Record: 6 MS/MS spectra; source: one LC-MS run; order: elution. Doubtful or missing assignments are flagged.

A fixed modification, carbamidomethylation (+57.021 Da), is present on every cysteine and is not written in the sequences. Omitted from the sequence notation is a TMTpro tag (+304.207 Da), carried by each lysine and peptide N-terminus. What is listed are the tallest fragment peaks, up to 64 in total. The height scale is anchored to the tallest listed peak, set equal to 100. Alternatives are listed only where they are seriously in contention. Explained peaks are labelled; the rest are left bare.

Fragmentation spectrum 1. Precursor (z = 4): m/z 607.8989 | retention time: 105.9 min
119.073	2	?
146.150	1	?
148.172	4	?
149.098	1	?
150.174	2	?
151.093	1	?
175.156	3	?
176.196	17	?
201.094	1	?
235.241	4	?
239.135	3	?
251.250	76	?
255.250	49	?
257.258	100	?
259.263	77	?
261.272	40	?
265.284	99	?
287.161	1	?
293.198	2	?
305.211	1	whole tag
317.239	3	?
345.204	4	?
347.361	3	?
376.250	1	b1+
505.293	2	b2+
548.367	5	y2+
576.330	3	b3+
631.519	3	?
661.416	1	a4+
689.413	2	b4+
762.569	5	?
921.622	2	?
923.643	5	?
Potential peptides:
#1 AEAIKDLVKPK - 90%
Chemical formula: C87[13C]28H198N18[15N]8O28; Measured neutral mass: 2427.566 Da; Residues the ladder does not order: K5-K9, P10-K11

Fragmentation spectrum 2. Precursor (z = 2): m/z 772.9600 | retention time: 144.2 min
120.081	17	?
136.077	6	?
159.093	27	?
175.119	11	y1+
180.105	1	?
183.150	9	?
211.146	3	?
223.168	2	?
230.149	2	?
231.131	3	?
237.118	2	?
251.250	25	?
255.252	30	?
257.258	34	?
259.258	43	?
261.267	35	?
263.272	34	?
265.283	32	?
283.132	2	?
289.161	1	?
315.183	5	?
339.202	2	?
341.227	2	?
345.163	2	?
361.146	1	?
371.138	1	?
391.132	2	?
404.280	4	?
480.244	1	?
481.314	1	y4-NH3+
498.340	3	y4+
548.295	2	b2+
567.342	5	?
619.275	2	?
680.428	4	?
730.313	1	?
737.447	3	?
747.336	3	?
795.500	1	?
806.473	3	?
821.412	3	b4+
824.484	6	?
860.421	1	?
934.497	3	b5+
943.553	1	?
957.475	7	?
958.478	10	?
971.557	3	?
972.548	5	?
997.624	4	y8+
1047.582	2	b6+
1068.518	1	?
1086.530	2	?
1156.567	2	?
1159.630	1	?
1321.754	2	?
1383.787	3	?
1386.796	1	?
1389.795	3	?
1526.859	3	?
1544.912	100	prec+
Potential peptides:
#1 QDLCLLPLIR - 90%
Chemical formula: C63[13C]7H122N16[15N]2O18S; Measured neutral mass: 1543.905 Da; Residues the ladder does not order: Q1-D2, L3-C4, P7-I9
Looks chimeric with: VYIGSFWAQPLQNTDNR (3+), giving y2+ 289.16, b2+ 567.34, y5+ 619.28, b3+ 680.43, b4+ 737.45, y6+ 747.34, b5+ 824.48, y7+ 860.42, y8+ 957.48, b6+ 971.56, y10+ 1156.57

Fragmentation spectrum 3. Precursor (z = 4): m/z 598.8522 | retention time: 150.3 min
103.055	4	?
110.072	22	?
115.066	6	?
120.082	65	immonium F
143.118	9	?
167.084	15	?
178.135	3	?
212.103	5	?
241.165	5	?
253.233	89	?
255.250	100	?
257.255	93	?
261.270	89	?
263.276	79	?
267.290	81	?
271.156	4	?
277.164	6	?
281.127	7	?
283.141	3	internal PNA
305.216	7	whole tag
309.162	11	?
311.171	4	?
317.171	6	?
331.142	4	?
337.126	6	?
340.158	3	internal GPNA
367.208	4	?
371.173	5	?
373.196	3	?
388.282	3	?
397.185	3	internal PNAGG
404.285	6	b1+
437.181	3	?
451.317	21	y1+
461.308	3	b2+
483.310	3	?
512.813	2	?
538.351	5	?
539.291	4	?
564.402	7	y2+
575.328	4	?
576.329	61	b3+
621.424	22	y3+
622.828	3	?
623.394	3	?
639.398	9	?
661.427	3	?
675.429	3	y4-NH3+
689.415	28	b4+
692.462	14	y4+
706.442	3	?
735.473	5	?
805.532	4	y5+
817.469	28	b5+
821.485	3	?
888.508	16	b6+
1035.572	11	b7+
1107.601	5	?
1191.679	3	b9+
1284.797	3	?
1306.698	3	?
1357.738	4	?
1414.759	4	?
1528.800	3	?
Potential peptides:
#1 VGDLQAFVGPNAGGIAGLK - 99%
Chemical formula: C96[13C]14H180N24[15N]4O30; Measured neutral mass: 2391.380 Da; Residues the ladder does not order: V8-G9, P10-G14

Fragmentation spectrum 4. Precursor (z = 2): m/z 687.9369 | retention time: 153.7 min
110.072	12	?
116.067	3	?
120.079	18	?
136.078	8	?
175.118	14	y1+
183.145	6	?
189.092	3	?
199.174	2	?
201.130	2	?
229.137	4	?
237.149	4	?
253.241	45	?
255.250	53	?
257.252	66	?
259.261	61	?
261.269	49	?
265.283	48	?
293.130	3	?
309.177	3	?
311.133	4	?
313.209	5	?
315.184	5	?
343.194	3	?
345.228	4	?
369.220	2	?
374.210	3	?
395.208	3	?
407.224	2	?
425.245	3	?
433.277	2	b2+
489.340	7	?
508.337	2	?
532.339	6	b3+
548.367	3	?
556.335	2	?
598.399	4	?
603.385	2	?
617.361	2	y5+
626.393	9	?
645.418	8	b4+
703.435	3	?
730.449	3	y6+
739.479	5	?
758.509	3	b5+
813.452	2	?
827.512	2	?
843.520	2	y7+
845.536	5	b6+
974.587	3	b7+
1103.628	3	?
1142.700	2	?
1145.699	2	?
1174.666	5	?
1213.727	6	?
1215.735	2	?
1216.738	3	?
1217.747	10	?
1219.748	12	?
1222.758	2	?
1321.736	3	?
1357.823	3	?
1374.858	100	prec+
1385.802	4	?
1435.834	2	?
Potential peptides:
#1 AGVLLSEILR - 90%
Chemical formula: C56[13C]7H112N14[15N]2O17; Protein match: Eukaryotic translation initiation factor 4 gamma 3 isoform X1 (Eif4g3, A0A9J7GP77); Residues: 1394-1403; Species: Cricetulus griseus; Measured neutral mass: 1373.859 Da; Residues the ladder does not order: A1-G2

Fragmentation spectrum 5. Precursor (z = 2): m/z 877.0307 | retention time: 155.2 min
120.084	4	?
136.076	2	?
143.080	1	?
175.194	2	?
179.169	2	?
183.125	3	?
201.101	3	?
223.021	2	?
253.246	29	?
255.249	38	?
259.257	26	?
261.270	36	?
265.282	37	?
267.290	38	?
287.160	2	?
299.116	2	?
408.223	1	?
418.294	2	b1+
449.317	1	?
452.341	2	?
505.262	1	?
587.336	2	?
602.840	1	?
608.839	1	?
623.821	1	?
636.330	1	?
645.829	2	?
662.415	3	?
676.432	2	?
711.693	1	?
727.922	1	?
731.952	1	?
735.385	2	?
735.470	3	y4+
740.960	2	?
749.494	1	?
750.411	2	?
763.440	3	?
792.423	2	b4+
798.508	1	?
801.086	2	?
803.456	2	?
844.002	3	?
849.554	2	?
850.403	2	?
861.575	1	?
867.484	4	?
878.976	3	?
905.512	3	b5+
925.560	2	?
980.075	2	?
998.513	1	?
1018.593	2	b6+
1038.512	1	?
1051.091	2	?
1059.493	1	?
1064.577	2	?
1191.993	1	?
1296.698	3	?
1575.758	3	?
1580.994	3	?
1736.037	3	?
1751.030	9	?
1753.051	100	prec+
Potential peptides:
#1 LMNEILNGIK - 90%
Chemical formula: C66[13C]14H139N15[15N]4O21S; Measured neutral mass: 1752.047 Da; Residues the ladder does not order: M2-E4, N7-K10

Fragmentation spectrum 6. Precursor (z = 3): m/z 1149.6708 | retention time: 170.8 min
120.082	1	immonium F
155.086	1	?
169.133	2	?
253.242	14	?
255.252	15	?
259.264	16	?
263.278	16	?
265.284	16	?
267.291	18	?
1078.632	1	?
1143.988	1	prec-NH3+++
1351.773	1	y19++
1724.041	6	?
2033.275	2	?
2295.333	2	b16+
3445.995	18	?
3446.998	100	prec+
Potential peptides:
#1 LDLVTVEAFKPVLSSSSLECLVK - 60%
Measured neutral mass: 3445.991 Da

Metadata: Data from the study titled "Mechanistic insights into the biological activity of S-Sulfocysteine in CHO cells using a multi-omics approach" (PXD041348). The sample was prepared from Cricetulus griseus. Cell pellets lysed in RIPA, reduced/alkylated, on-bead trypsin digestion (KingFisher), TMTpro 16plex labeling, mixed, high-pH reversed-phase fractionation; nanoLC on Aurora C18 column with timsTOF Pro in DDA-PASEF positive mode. Digestion protease: trypsin. Measurements were performed with timsTOF Pro as the instrument.